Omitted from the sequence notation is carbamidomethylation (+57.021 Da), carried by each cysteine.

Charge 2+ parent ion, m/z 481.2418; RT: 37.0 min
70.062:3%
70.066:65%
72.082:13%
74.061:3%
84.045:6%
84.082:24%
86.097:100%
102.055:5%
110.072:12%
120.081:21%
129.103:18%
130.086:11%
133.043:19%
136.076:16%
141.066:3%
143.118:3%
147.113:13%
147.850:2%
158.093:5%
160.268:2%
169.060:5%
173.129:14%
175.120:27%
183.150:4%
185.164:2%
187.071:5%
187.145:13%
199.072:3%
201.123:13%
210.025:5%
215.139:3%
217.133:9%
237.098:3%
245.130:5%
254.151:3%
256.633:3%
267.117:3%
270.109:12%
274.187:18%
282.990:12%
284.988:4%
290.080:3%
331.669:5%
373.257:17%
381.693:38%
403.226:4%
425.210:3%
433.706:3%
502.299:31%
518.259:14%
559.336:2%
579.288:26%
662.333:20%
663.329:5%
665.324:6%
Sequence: EGLCEVVR
Reliability: almost certain, 99%
Modifications: only the fixed ones
Molecular formula: C39H68N12O14S
Precursor mass error: -0.9 ppm
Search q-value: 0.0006
Neutral mass: 960.469 Da
Order not shown by the fragments: E1-G2
Ion assignments:
70.062:3% <?>
70.066:65% <?>
72.082:13% <V immonium>
74.061:3% <?>
84.045:6% <E-H2O immonium>
84.082:24% <?>
86.097:100% <L/I immonium>
102.055:5% <a1>
110.072:12% <?>
120.081:21% <?>
129.103:18% <?>
130.086:11% <?>
133.043:19% <C(cam) immonium>
136.076:16% <?>
141.066:3% <?>
143.118:3% <?>
147.113:13% <?>
147.850:2% <?>
158.093:5% <y1-NH3>
160.268:2% <?>
169.060:5% <b2-H2O>
173.129:14% <?>
175.120:27% <y1>
183.150:4% <?>
185.164:2% <?>
187.071:5% <b2>
187.145:13% <?>
199.072:3% <?>
201.123:13% <?>
210.025:5% <?>
215.139:3% <?>
217.133:9% <?>
237.098:3% <?>
245.130:5% <?>
254.151:3% <?>
256.633:3% <?>
267.117:3% <?>
270.109:12% <?>
274.187:18% <y2>
282.990:12% <?>
284.988:4% <?>
290.080:3% <?>
331.669:5% <y5^2>
373.257:17% <y3>
381.693:38% <?>
403.226:4% <?>
425.210:3% <?>
433.706:3% <?>
502.299:31% <y4>
518.259:14% <?>
559.336:2% <?>
579.288:26% <?>
662.333:20% <y5>
663.329:5% <?>
665.324:6% <?>

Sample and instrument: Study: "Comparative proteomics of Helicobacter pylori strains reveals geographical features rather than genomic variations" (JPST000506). Conditions of this sample: organism: Helicobacter pylori. Digestion enzyme: trypsin.